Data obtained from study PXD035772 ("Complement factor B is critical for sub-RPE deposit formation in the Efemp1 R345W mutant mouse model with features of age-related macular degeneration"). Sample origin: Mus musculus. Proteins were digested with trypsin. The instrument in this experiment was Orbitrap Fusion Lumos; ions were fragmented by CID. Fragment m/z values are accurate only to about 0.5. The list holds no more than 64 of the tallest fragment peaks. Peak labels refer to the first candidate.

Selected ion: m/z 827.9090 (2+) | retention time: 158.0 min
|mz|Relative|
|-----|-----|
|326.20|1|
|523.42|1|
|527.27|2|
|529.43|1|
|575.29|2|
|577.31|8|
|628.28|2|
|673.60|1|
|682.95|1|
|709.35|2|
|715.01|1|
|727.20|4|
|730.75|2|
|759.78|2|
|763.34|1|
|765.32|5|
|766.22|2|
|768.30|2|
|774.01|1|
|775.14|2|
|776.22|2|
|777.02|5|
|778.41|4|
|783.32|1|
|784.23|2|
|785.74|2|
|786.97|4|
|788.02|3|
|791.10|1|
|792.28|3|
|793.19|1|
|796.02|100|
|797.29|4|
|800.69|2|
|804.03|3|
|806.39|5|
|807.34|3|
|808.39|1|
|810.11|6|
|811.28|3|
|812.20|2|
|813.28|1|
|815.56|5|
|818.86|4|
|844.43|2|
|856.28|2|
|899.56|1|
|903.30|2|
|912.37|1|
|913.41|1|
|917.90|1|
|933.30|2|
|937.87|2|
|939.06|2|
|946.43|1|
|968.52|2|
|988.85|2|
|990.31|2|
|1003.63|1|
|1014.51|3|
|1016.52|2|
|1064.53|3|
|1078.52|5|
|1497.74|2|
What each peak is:
577.31  y5
1064.53  y9
1078.52  b7
818.86  parent-H2O²⁺
Sequences that fit:
#1 [TMT6plex]-M[Oxidation]VDMLQDSFPAR	55%
#2 [TMT6plex]-MVDM[Oxidation]LQDSFPAR	35%
Localization is not certain.
Protein match: Retinaldehyde-binding protein 1 (Rlbp1, Q9Z275)